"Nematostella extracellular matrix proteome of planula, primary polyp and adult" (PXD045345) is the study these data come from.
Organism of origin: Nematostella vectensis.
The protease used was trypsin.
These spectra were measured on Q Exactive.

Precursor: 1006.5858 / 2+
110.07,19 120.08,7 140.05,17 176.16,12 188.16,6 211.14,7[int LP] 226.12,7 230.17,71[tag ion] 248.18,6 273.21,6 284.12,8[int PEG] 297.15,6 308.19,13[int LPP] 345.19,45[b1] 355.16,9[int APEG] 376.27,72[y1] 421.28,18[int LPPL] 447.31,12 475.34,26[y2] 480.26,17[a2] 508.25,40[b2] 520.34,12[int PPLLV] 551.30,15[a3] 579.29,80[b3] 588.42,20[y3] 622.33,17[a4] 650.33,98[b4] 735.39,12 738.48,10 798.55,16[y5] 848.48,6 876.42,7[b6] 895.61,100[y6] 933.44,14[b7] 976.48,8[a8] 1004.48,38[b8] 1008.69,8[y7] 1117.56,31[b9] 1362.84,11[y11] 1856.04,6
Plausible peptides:
#1 [TMT6plex]-DYAAPEGALPPLLVK[TMT6plex] 0.99
Modified residues: a TMT 6/10/11-plex tag on the N-terminus and a TMT 6/10/11-plex tag on K15
Molecular formula: C89[13C]8H156N18[15N]2O25
Precursor mass error: -9.4 ppm
Cleavages seen: 12 of 14
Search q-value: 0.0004
From protein: Peptidase S9 prolyl oligopeptidase catalytic domain-containing protein (NEMVEDRAFT_v1g163628, A7RWV1)
Species: Nematostella vectensis